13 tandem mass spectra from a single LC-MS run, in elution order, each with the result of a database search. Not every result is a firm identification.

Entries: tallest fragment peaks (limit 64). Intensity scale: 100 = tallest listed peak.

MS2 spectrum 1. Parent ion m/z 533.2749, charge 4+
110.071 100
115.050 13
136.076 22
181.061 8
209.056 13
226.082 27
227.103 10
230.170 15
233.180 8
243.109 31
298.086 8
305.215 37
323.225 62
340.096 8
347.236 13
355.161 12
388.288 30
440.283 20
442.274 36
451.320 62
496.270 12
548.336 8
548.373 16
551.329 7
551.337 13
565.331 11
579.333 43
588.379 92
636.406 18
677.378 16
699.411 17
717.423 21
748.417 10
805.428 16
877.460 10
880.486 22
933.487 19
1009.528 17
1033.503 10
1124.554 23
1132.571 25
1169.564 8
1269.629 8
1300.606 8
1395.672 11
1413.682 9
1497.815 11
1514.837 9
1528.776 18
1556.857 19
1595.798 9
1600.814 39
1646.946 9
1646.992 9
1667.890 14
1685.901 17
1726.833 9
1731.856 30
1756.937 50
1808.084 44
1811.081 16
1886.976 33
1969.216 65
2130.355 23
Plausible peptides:
1. NQMAEK(tmtpro)DEYEHK(tmtpro): confident, 99%
Calculated mass: 2129.0708 Da | Precursor mass error: -0.2 ppm | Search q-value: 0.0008
Identified fragments:
110.07 Imm-H
136.08 Imm-Y
226.08 b2-NH3
243.11 b2
305.22 tag ion
451.32 y1
588.38 y2
677.38 internal-EK(tmtpro)D
699.41 y3-H2O
717.42 y3
748.42 internal-AEK(tmtpro)D
880.49 y4
1009.53 y5
1124.55 y6
1556.86 y7
1667.89 y8-H2O
1685.90 y8
1756.94 y9

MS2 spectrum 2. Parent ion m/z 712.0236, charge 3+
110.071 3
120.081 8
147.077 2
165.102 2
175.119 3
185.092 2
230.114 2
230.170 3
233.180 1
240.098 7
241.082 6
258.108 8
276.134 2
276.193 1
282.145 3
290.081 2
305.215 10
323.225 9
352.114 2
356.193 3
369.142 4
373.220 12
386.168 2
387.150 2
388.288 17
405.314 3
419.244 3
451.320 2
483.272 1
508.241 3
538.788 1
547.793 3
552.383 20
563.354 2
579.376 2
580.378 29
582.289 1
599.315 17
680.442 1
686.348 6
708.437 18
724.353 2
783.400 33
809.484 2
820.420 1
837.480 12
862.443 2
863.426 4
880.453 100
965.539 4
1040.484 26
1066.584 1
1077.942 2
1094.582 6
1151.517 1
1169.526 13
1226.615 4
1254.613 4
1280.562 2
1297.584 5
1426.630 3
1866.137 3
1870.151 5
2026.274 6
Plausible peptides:
1. K(tmtpro)FQEQEC(cam)PPSPEPTR: probable, 90%
2. (tmtpro)-KFQEQEC(cam)PPSPEPTR: unlikely, 5%
The doubt is over which residue is modified.
Calculated mass: 2133.0485 Da | Precursor mass error: +0.2 ppm | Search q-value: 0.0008
Identified fragments for the first candidate:
120.08 Imm-F
175.12 y1
185.09 internal-PS
230.11 internal-QE-CO
240.10 internal-QE-H2O
258.11 internal-QE
276.13 internal-FQ
282.15 internal-PPS
290.08 internal-EC(cam)
305.22 tag ion
356.19 y3-NH3
369.14 internal-EQE-H2O
373.22 y3
386.17 internal-QEQ
387.15 internal-EQE
405.31 a1
419.24 b4(2+)
483.27 b5(2+)
508.24 internal-PPSPE
538.79 b6-H2O(2+)
547.79 b6(2+)
552.38 a2
563.35 b2-NH3
580.38 b2
582.29 y5-NH3
599.32 y5
680.44 a3
686.35 y6
708.44 b3
783.40 y7
809.48 a4
837.48 b4
862.44 y8-H2O
863.43 y8-NH3
880.45 y8
965.54 b5
1040.48 y9
1066.58 a6
1094.58 b6
1151.52 y10-H2O
1169.53 y10
1226.62 a7
1254.61 b7
1280.56 y11-NH3
1297.58 y11
1426.63 y12

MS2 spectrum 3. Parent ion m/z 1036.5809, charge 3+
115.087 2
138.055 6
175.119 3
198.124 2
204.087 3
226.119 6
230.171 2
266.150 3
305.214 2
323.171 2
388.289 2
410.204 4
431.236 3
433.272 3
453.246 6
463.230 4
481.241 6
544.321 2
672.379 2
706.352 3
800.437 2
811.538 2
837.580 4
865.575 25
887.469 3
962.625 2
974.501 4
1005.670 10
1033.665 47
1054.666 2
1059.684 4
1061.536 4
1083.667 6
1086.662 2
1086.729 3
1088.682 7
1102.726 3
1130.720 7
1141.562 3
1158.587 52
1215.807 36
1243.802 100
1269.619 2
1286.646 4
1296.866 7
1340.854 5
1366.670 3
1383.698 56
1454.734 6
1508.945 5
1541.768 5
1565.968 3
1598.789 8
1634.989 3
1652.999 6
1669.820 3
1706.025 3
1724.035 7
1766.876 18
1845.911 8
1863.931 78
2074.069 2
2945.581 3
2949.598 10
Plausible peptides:
1. (tmtpro)-QK(tmtpro)PAPLPPAGSAPQPSSSQQIQQR picked at isotope +1: confident, 99%
Calculated mass: 3105.7180 Da | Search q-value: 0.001
Identified fragments:
175.12 y1
198.12 internal-PQ-CO
226.12 internal-PQ
266.15 internal-PAP
305.21 tag ion
323.17 internal-PQP
410.20 internal-PQPS
431.24 y3
433.27 b1
481.24 internal-PPAGSA
544.32 y4
672.38 y5
800.44 y6
837.58 a2
865.58 b2
887.47 y7
962.63 b3
974.50 y8
1005.67 a4
1033.67 b4
1061.54 y9
1102.73 a5
1130.72 b5
1141.56 y10-NH3
1158.59 y10
1215.81 a6
1243.80 b6
1269.62 y11-NH3
1286.65 y11
1340.85 b7
1366.67 y12-NH3
1383.70 y12
1454.73 y13
1508.95 b9
1541.77 y14
1565.97 b10
1598.79 y15
1634.99 b11-H2O
1653.00 b11
1669.82 y16
1706.03 b12-H2O
1724.04 b12
1766.88 y17
1845.91 y18-H2O
1863.93 y18
2074.07 y20

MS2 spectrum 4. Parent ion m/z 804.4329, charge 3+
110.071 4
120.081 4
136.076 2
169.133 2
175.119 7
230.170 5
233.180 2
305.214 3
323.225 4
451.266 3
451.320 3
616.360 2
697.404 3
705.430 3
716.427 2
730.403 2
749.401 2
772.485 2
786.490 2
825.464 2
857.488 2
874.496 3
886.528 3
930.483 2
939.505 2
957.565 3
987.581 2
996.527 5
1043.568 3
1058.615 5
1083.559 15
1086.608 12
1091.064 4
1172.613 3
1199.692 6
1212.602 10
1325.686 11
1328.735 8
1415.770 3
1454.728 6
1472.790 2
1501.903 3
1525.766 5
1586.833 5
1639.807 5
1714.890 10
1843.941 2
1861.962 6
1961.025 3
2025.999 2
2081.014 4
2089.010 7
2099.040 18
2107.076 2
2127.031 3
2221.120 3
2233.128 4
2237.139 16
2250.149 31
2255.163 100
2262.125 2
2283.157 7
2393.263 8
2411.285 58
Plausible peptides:
1. (tmtpro)-VIDGP(ox)HSGREGEIRHLYR: unlikely, 25%
2. (tmtpro)-VIDGPH(ox)SGREGEIRHLYR: unlikely, 10%
3. another sequence or form: likely, 65%
The doubt is over which residue is modified.
Identified fragments for the first candidate:
110.07 Imm-H
136.08 Imm-Y
175.12 y1
305.21 tag ion
451.27 y3
939.51 b6
1043.57 y8
1083.56 b8
1172.61 y9
1328.74 y10
1472.79 y12
1961.03 b15
2237.14 b17
2411.29 parent

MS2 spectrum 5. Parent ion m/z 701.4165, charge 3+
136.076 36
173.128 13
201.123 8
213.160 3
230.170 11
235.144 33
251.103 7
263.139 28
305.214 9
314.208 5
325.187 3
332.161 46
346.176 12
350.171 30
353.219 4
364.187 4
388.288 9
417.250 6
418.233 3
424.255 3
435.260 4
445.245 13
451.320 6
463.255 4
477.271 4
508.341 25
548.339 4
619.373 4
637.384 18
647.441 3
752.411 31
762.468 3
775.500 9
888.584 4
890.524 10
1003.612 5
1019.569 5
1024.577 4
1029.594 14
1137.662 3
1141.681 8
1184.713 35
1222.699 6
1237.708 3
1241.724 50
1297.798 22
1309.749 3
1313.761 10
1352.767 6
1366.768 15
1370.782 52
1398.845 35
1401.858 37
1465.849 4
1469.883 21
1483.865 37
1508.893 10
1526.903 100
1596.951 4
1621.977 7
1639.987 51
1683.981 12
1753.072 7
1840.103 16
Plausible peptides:
1. VYSILGATLK(tmtpro)DEGK(tmtpro): confident, 99%
Calculated mass: 2101.2280 Da | Precursor mass error: -0.2 ppm | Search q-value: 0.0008
Identified fragments:
136.08 Imm-Y
173.13 internal-SI-CO
201.12 internal-SI
235.14 a2
251.10 internal-YS
263.14 b2
305.21 tag ion
314.21 internal-SIL
332.16 b3-H2O
346.18 internal-YSI-H2O
350.17 b3
364.19 internal-YSI
435.26 a4
445.25 b4-H2O
451.32 y1
463.26 b4
477.27 internal-YSIL
508.34 y2
548.34 internal-K(tmtpro)D
619.37 y3-H2O
637.38 y3
647.44 internal-TLK(tmtpro)
752.41 y4
762.47 internal-TLK(tmtpro)D
1184.71 y5
1297.80 y6
1398.85 y7
1465.85 b11
1469.88 y8
1508.89 y9-H2O
1526.90 y9
1621.98 y10-H2O
1639.99 y10
1753.07 y11
1840.10 y12

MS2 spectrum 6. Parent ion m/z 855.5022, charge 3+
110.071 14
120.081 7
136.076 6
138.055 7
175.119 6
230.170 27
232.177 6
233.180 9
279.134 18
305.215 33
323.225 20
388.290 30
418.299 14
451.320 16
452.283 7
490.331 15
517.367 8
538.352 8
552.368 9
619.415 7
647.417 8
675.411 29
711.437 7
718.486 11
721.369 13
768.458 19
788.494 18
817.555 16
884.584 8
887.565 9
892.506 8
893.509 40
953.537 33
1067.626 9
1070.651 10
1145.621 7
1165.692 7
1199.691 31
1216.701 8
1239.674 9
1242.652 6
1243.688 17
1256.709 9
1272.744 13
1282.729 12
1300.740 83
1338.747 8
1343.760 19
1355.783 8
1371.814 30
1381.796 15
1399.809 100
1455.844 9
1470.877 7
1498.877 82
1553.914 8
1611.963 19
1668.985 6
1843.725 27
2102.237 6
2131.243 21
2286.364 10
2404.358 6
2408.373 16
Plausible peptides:
1. (tmtpro)-FK(tmtpro)GEETVVIGQGK(tmtpro)PY: confident, 99%
Calculated mass: 2563.4832 Da | Precursor mass error: +0.6 ppm | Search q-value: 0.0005
Identified fragments:
120.08 Imm-F
136.08 Imm-Y
279.13 y2
305.22 tag ion
452.28 b1
490.33 internal-K(tmtpro)G
675.41 internal-GQGK(tmtpro)
711.44 y3
768.46 y4
884.58 b2
953.54 y6
1070.65 b4
1165.69 y8
1199.69 b5
1272.74 a6
1282.73 b6-H2O
1300.74 b6
1371.81 a7
1381.80 b7-H2O
1399.81 b7
1470.88 a8
1498.88 b8
1611.96 b9
1668.99 b10
2286.36 b13

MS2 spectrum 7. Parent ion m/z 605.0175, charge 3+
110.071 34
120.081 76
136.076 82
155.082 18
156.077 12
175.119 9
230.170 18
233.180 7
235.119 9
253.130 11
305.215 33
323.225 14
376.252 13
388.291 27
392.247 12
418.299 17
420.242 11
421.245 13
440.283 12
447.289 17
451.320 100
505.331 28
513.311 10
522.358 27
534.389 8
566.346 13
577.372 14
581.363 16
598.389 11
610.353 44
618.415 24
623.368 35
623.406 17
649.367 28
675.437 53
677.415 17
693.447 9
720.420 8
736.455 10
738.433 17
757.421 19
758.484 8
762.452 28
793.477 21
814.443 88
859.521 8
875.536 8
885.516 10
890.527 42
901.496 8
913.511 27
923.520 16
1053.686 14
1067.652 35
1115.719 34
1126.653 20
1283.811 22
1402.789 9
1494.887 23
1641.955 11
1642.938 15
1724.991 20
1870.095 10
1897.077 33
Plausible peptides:
1. (tmtpro)-SILGM(ox)TPGLGDK(tmtpro): confident, 99%
Calculated mass: 1812.0312 Da | Precursor mass error: -0.3 ppm | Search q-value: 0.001
Identified fragments:
305.22 tag ion
392.25 b1
451.32 y1
505.33 b2
566.35 y2
618.42 b3
623.37 y3
675.44 b4
736.46 y4
793.48 y5
859.52 b6-CH4SO
890.53 y6
923.52 b6

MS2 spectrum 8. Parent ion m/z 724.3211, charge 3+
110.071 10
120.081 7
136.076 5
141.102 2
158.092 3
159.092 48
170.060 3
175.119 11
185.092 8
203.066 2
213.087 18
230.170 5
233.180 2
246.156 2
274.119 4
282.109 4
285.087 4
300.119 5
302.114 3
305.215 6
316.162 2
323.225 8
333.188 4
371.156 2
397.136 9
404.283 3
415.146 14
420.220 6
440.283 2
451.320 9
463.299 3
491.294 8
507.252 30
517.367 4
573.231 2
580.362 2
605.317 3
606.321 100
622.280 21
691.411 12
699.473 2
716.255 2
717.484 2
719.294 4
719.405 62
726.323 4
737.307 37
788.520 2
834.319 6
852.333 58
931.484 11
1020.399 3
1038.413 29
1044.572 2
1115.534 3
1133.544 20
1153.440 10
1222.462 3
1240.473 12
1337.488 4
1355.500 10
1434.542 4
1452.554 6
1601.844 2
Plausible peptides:
1. (tmtpro)-WDLPDSDWDN(deam)DSSSAR: confident, 99%
Calculated mass: 2169.9412 Da | Precursor mass error: +0.1 ppm | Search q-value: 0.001
Identified fragments:
158.09 y1-NH3
159.09 Imm-W
175.12 y1
185.09 internal-PD-CO
203.07 internal-DS
213.09 internal-PD
246.16 y2
274.12 internal-DW-CO
282.11 internal-PDS-H2O
300.12 internal-PDS
302.11 internal-DW
305.22 tag ion
316.16 y3-NH3
333.19 y3
415.15 internal-PDSD
420.22 y4
463.30 a1
491.29 b1
507.25 y5
606.32 b2
622.28 y6
691.41 a3
716.26 internal-PDSDWD
719.29 y7-H2O
719.41 b3
737.31 y7
834.32 y8-H2O
852.33 y8
931.48 b5
1020.40 y9-H2O
1038.41 y9
1115.53 b7-H2O
1133.54 b7
1153.44 y10
1222.46 y11-H2O
1240.47 y11
1337.49 y12-H2O
1355.50 y12
1434.54 y13-H2O
1452.55 y13

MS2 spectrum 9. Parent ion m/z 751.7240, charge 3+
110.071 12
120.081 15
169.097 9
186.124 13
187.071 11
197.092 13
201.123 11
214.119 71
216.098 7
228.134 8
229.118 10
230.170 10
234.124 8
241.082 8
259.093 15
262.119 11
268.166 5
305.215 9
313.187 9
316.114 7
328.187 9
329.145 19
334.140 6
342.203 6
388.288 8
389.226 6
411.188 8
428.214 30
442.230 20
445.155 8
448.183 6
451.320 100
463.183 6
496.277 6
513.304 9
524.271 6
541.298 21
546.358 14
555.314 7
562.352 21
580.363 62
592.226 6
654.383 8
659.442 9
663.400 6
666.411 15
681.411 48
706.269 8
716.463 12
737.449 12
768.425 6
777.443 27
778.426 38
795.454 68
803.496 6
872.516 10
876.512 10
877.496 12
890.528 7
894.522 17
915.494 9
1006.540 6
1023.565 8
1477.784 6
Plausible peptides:
1. VNVDIINFGEEEVNTEK(tmtpro): confident, 99%
Calculated mass: 2252.1497 Da | Precursor mass error: +0.2 ppm | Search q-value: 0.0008
Identified fragments:
120.08 Imm-F
186.12 a2
187.07 internal-GE
197.09 b2-NH3
201.12 internal-DI-CO
214.12 b2
216.10 internal-NT
228.13 internal-IN
229.12 internal-DI
234.12 internal-NF-CO
241.08 internal-EE-H2O
259.09 internal-EE
262.12 internal-NF
305.22 tag ion
313.19 b3
316.11 internal-GEE
328.19 internal-VDI
329.15 internal-NVD
334.14 internal-FGE
342.20 internal-DII
389.23 y4-H2O(2+)
411.19 b4-NH3
428.21 b4
442.23 internal-NVDI
445.16 internal-GEEE
448.18 internal-NFGE
451.32 y1
463.18 internal-FGEE
513.30 a5
524.27 b5-NH3
541.30 b5
562.35 y2-H2O
580.36 y2
654.38 b6
663.40 y3-H2O
681.41 y3
768.43 b7
777.44 y4-H2O
778.43 y4-NH3
795.45 y4
876.51 y5-H2O
877.50 y5-NH3
894.52 y5
915.49 b8
1006.54 y6-NH3
1023.57 y6

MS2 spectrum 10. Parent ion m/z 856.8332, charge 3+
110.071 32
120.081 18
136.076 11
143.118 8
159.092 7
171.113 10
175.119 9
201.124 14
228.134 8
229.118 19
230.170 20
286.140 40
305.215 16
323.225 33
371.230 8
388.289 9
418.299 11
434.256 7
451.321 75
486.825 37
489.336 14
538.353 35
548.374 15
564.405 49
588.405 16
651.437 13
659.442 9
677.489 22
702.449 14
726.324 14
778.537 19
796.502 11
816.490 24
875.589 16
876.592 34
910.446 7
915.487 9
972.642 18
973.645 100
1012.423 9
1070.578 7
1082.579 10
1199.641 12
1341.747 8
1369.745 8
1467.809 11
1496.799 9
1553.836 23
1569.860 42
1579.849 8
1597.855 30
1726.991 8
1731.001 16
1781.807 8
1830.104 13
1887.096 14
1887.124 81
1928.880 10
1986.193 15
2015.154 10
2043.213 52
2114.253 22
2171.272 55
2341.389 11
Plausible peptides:
1. VEGLGAGVGGAGRPFGLTPPTILK(tmtpro): probable, 90%
Calculated mass: 2567.4760 Da | Precursor mass error: +0.7 ppm | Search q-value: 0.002
Identified fragments:
120.08 Imm-F
201.12 a2
228.13 internal-GLG
229.12 b2
286.14 b3
305.22 tag ion
451.32 y1
486.83 y6(2+)
564.41 y2
677.49 y3
778.54 y4
875.59 y5
972.64 y6

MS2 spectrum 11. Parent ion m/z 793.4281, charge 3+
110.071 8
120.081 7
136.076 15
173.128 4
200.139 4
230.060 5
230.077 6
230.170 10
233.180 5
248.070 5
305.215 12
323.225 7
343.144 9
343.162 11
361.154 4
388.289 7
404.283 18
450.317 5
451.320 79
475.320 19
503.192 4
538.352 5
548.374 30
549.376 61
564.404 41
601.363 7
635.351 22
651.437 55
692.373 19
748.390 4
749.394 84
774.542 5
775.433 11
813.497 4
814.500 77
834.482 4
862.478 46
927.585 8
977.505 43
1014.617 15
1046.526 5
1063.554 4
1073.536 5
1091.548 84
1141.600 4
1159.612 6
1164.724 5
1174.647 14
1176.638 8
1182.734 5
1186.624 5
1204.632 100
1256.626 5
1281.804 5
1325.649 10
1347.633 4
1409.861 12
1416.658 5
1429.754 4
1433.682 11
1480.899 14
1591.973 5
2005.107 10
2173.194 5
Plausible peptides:
1. (tmtpro)-VAC(cam)GGLDNIC(cam)SIYSLK(tmtpro): confident, 99%
Calculated mass: 2377.2631 Da | Precursor mass error: -0.3 ppm | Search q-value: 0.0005
Identified fragments:
136.08 Imm-Y
230.06 internal-C(cam)S-H2O
230.08 internal-DN
248.07 internal-C(cam)S
305.22 tag ion
343.14 internal-IC(cam)S-H2O
343.16 internal-LDN
361.15 internal-IC(cam)S
404.28 b1
451.32 y1
475.32 b2
503.19 internal-DNIC(cam)
564.40 y2
635.35 b3
651.44 y3
692.37 b4
749.39 b5
814.50 y4
834.48 a6
862.48 b6
927.59 y5
977.51 b7
1014.62 y6
1063.55 a8
1073.54 b8-H2O
1091.55 b8
1174.65 y7
1176.64 a9
1186.62 b9-H2O
1204.63 b9
1347.63 b10-NH3
1433.68 b11-H2O

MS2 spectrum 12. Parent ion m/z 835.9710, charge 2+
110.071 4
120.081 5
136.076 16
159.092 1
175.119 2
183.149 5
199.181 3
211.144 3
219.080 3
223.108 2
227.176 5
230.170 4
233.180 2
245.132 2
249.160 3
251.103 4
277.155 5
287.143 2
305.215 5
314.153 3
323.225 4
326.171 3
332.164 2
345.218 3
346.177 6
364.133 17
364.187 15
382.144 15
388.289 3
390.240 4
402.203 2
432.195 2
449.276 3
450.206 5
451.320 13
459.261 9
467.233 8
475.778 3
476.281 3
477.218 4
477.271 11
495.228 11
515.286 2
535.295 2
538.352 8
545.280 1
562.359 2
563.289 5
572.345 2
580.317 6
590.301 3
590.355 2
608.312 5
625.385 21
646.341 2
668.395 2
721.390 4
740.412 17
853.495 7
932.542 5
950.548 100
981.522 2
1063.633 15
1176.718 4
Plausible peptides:
1. MSYLLLPLDSSK(tmtpro): confident, 99%
Calculated mass: 1669.9285 Da | Precursor mass error: -0.7 ppm | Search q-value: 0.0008
Identified fragments:
136.08 Imm-Y
183.15 internal-LP-CO
199.18 internal-LL-CO
211.14 internal-LP
219.08 b2
223.11 internal-SY-CO
227.18 internal-LL
249.16 internal-YL-CO
251.10 internal-SY
277.16 internal-YL
305.22 tag ion
326.17 internal-PLD
346.18 internal-SYL-H2O
364.13 b3-H2O
364.19 internal-SYL
382.14 b3
390.24 internal-YLL
451.32 y1
467.23 a4
475.78 y6(2+)
476.28 y6(2+) M+1
477.22 b4-H2O
477.27 internal-SYLL
495.23 b4
538.35 y2
580.32 a5
590.30 b5-H2O
608.31 b5
625.39 y3
721.39 b6
740.41 y4
853.50 y5
932.54 y6-H2O
950.55 y6
1063.63 y7
1176.72 y8

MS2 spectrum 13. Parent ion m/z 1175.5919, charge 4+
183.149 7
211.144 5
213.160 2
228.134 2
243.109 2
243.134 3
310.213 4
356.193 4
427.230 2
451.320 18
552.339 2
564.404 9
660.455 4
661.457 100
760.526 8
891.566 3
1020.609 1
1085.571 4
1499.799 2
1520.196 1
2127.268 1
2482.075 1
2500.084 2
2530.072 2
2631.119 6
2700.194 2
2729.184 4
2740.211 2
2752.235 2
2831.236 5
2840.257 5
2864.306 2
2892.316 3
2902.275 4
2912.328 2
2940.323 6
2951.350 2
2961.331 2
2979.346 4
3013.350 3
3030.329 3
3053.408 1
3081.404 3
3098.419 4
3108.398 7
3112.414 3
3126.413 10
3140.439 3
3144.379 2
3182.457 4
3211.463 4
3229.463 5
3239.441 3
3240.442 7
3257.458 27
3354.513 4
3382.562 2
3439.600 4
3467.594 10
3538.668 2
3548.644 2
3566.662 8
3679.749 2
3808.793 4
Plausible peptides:
1. LNQATVTSNRPGLFYGQC(cam)SEIC(cam)GSNHSFMPIVLEMVPLK(tmtpro): probable, 90%
Calculated mass: 4698.3391 Da | Precursor mass error: -0.1 ppm | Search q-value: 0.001
Identified fragments:
183.15 internal-PI-CO
211.14 internal-PI
213.16 internal-IV
228.13 b2
243.11 internal-NQ
243.13 internal-EI
310.21 internal-PIV
356.19 b3
427.23 b4
451.32 y1
552.34 internal-PIVLE
564.40 y2
661.46 y3
760.53 y4
891.57 y5
1020.61 y6
1085.57 b10
1499.80 b14
2864.31 a26
2892.32 b26
2951.35 a27
2961.33 b27-H2O
2979.35 b27
3098.42 a28
3108.40 b28-H2O
3126.41 b28
3229.46 a29
3239.44 b29-H2O
3240.44 b29-NH3
3257.46 b29
3354.51 b30
3439.60 a31
3467.59 b31
3538.67 a32
3548.64 b32-H2O
3566.66 b32
3679.75 b33
3808.79 b34

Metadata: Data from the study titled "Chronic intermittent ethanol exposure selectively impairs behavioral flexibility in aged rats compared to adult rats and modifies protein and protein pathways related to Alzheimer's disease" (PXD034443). Source species: Rattus norvegicus. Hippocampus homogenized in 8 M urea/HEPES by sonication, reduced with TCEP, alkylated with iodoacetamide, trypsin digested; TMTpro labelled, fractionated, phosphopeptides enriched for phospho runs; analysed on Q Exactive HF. The sample: material: hippocampus; time: young adult (8 weeks old at start); tmt mix: ethanol gavage and water gavage rats; fraction: 11. Proteolysis was carried out with trypsin. Instrument: Q Exactive HF.